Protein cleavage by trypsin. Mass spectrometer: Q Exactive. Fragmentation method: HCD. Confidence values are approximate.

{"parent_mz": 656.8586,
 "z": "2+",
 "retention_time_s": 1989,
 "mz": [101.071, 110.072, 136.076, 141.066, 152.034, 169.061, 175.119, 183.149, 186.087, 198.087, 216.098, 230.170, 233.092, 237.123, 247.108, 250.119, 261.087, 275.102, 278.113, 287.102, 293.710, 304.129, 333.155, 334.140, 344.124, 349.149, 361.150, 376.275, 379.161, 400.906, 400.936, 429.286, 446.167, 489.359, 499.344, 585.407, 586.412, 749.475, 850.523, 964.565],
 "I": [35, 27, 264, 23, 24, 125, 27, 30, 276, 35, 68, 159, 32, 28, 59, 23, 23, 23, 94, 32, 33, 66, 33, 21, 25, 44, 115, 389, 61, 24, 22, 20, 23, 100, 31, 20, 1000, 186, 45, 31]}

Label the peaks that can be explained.
376.28: y1, 489.36: y2, 586.41: y3, 749.48: y4, 850.52: y5, 964.57: y6, 186.09: b2, 349.15: b3, 169.06: b2-17, 446.17: b4-17, 198.09: int(NT-18), 216.10: int(NT), 250.12: int(YN-28), 278.11: int(YN), 361.15: int(YNT-18), 379.16: int(YNT), 101.07: Q immonium, 136.08: Y immonium, 230.17: intact tag

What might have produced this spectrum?
GQYNTYPIK(tmt)
Conf.: 0.99
Next best: nothing close

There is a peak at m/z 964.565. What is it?
The ion at m/z 964.565 is y6, corresponding to the last 6 residues (NTYPIK), charge 1+.

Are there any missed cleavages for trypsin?
Missed cleavages: none.

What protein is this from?
Protein transport protein Sec61 subunit alpha isoform 1 (Sec61a1, P61621), residues 274 to 282; the same sequence is also encoded elsewhere (other genes: 1).